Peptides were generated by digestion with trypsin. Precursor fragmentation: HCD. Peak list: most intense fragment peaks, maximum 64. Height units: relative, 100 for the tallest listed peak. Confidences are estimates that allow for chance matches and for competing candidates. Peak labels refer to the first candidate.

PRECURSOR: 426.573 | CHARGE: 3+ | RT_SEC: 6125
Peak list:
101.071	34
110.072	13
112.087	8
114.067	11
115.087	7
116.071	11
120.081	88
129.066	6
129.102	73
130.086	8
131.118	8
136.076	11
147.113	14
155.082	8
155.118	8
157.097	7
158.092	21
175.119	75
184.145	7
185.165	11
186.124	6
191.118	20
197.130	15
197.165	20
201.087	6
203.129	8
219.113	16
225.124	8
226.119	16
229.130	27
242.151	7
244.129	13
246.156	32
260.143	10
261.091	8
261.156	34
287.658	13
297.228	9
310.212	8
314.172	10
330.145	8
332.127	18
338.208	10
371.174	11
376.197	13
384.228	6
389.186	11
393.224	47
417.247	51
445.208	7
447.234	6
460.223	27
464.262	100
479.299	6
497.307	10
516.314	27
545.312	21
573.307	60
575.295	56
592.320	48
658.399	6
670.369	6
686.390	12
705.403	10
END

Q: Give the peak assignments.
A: {"101.071": "imm Q", "112.087": "imm R-NH3", "120.081": "imm F", "158.092": "y1-NH3", "175.119": "y1", "191.118": "internal-AF-CO", "201.087": "internal-EA", "219.113": "internal-AF", "229.130": "y2-NH3", "242.151": "internal-LQ", "246.156": "y2", "260.143": "b2", "261.091": "internal-ME", "314.172": "internal-EAI", "332.127": "internal-MEA", "371.174": "b3-H2O", "376.197": "y3-NH3", "389.186": "b3", "393.224": "y3", "445.208": "internal-MEAI", "447.234": "y4-NH3", "460.223": "b4", "464.262": "y4", "545.312": "a5", "573.307": "b5", "575.295": "y5-NH3", "592.320": "y5", "658.399": "a6", "686.390": "b6", "705.403": "y6"}

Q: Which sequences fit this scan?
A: KMEAILQAFAR - secure

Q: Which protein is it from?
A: Inactive histone-lysine N-methyltransferase 2E (KMT2E, Q8IZD2), residues 580 to 590.

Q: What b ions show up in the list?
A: b2, b3, b4, b5 and b6.

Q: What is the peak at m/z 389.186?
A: m/z 389.186 is b3: the first 3 residues (KME), charge 1+.

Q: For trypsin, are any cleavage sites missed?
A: 1 missed: after K1.